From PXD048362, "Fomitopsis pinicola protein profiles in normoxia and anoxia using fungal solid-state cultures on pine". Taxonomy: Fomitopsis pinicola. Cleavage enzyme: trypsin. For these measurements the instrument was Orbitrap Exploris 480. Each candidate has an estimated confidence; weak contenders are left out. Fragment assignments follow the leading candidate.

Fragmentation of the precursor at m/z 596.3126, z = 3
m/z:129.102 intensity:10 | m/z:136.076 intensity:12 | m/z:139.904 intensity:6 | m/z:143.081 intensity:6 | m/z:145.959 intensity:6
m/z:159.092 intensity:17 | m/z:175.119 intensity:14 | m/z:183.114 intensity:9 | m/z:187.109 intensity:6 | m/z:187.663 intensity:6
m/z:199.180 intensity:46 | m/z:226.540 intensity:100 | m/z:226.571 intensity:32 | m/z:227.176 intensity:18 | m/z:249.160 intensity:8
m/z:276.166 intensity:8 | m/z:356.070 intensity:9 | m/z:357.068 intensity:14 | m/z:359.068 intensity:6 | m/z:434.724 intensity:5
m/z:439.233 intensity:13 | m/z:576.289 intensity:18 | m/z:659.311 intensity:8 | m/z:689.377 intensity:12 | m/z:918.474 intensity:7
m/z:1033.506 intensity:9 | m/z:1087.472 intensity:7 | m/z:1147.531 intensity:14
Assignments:
175.119 y1 +R
276.166 y2 +T
439.233 y3 +Y
576.289 y4 +H
689.377 y5 +L
918.474 y7 +TQ
1033.506 y8 +D
227.176 b2 +LI
199.180 a2
136.076 imm Y
159.092 imm W
Peptide candidates:
1. LILNWNDTQLHYTR: very high
Molecular formula: C81H123N23O23
Theoretical neutral mass: 1785.9162 Da
Error: -0.1 ppm
Share of listed intensity explained: 41%
Bonds covered: 8 of 13
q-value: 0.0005